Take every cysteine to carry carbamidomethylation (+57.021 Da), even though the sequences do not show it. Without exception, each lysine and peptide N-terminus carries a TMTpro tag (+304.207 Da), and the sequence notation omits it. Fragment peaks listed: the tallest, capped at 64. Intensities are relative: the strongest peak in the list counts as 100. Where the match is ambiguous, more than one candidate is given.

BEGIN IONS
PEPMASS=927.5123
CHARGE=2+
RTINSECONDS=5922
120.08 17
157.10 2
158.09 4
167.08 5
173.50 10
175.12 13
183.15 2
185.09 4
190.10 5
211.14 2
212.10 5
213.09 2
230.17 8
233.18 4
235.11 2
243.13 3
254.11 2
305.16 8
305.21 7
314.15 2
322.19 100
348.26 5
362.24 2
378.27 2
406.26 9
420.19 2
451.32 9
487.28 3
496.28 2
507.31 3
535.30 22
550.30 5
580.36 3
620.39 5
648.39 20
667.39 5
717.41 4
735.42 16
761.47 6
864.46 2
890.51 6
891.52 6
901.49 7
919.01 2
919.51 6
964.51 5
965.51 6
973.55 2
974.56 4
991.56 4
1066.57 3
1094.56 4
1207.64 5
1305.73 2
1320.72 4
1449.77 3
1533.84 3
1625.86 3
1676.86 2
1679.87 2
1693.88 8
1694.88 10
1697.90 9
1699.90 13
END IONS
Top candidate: TELLETLAEIDFR
Confidence: confident, 99%
Could also be: none in contention
Chemical formula: C77[13C]7H137N17[15N]2O27
Precursor error: -0.3 ppm
Intensity explained: 56%
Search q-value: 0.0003
Neutral mass: 1853.010 Da
Peak annotations: 175.12 [y1], 322.19 [y2], 550.30 [y4], 964.51 [y8], 406.26 [b1], 535.30 [b2], 648.39 [b3], 761.47 [b4], 890.51 [b5], 991.56 [b6], 158.09 [y1-NH3], 305.16 [y2-NH3], 420.19 [y3-NH3], 973.55 [b6-H2O], 378.27 [a1], 507.31 [a2], 620.39 [a3], 243.13 [int EL], 120.08 [F immonium], 305.21 [whole tag], 891.52 [b5 iso1], 965.51 [y8 iso1]

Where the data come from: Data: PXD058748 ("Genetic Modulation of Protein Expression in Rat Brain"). The sample was prepared from Rattus norvegicus. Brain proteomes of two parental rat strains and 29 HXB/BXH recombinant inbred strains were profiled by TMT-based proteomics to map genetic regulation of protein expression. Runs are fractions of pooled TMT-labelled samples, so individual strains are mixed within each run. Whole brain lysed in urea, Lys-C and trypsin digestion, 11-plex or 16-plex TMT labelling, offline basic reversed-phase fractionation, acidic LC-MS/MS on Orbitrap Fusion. Conditions of this sample: material: whole brain. Peptides were produced with trypsin as the protease. Fragmentation was carried out by HCD, with Orbitrap Fusion as the instrument.